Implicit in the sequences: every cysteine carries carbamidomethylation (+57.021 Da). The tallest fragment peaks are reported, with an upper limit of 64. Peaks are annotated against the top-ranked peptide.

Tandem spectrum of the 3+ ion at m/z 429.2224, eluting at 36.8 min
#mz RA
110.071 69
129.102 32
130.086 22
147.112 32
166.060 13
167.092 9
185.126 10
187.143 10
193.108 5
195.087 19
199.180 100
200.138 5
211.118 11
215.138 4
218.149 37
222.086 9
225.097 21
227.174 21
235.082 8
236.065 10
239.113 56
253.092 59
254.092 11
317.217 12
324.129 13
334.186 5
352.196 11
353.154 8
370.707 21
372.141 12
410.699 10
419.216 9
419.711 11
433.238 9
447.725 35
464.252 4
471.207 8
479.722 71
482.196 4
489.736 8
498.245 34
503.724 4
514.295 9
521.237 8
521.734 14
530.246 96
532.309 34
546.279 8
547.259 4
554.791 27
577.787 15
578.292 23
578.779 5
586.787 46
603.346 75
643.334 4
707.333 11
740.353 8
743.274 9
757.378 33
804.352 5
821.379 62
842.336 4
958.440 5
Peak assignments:
y1 +K	147.112
y2 +A	218.149
y3 +V	317.217
y4 +M[+15.9949]	464.252
y5 +N	578.292
y6 +E	707.333
y7 +N	821.379
y8 +H	958.440
y8++	479.722
y9++ +T	530.246
y10++ +L	586.787
b2 +LL	227.174
y1-H2O	129.102
y1-NH3	130.086
y2-H2O	200.138
y5-CH4SO	514.295
y7-CH4SO	757.378
y7-NH3	804.352
y8-CH4SO++	447.725
y8-NH3++	471.207
y9-CH4SO++	498.245
y9-H2O++	521.237
y9-NH3++	521.734
y10-CH4SO++	554.791
y10-H2O++	577.787
a2	199.180
p++	643.334
LT-CO internal	187.143
TH-CO internal	211.118
LT internal	215.138
TH internal	239.113
LTH-H2O internal	334.186
LTH internal	352.196
THN internal	353.154
THNE internal	482.196
H immonium	110.071
Match: LLTHNENM[+15.9949]VAK - confident, 99%
Modified residues: oxidation on M8
Species: Homo sapiens
Order not fixed by the main ion series: none

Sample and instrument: Organism(s): Homo sapiens. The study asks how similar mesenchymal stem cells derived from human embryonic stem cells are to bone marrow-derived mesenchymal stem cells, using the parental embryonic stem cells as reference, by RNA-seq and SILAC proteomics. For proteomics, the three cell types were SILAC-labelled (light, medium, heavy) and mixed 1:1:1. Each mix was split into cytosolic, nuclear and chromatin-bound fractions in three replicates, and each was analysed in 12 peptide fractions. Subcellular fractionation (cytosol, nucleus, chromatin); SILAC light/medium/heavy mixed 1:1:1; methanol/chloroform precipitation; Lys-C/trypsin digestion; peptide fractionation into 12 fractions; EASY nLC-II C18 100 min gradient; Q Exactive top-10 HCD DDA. Frag. method: HCD.